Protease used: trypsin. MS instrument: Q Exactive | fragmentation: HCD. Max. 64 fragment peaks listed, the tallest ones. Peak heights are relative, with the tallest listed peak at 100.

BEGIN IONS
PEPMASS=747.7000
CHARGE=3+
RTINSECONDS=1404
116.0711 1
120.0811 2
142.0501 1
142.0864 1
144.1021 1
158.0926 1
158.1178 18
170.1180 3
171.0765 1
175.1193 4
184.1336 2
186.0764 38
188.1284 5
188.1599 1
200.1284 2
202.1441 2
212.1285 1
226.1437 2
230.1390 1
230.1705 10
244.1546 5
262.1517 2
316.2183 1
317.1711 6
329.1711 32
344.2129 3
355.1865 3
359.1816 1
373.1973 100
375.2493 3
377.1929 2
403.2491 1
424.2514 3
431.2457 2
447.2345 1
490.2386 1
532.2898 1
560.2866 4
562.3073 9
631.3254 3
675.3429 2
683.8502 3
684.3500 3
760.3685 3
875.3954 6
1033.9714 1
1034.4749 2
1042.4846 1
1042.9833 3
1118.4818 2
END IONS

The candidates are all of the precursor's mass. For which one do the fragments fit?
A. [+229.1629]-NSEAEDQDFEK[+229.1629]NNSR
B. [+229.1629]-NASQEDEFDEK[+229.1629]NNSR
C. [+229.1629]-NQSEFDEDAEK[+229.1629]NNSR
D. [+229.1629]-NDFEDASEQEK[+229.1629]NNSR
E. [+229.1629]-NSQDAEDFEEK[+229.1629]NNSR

Choose A, [+229.1629]-NSEAEDQDFEK[+229.1629]NNSR. Matches among the b and y ions: 13 for A, 7 for B, 6 for C, 6 for D and 8 for E.

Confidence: secure, 99%
Peaks accounted for:
imm. F	120.0811
y1-NH3	158.0926
y1	175.1193
cleaved tag	230.1705
y2	262.1517
a1	316.2183
b1	344.2129
a2	403.2491
y5 2+	424.2514
b2	431.2457
y4	490.2386
a3	532.2898
b3	560.2866
y7 2+	562.3073
b4	631.3254
y9-NH3 2+	675.3429
y9 2+	683.8502
y9 2+ M+1	684.3500
b5	760.3685
b6	875.3954
b8	1118.4818